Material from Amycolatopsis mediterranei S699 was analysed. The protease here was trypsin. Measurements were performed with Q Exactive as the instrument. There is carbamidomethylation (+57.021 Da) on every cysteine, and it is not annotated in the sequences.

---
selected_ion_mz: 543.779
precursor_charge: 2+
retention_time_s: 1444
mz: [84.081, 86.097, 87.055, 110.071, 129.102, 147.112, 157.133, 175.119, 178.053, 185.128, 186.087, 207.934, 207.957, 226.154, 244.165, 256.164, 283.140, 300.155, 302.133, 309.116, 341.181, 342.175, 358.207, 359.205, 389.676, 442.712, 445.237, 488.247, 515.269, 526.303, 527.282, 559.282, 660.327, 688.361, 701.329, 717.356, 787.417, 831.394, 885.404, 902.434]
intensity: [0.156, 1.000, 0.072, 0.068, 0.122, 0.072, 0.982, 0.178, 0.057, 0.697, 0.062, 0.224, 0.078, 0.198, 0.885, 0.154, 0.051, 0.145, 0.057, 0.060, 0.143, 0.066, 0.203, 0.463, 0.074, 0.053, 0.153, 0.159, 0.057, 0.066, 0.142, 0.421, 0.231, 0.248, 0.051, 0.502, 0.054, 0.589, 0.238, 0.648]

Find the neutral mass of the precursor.
Take the m/z, subtract 1.00728, multiply what remains by 2, and you get 1085.543 Da.

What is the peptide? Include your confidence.
- ALANGTAEPSR, near certain, 99%

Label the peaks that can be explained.
imm L/I at 86.10, a2 at 157.13, b2 at 185.13, y9 at 902.43, y8 at 831.39, y7 at 717.36, y3 at 359.21, y5 at 559.28, y9-17 at 885.40, y6 at 660.33, y1 at 175.12, y4 at 488.25, b3 at 256.16, imm N at 87.06, y3-17 at 342.18, int(AN) at 186.09, int(TAE) at 302.13, y9-18(2+) at 442.71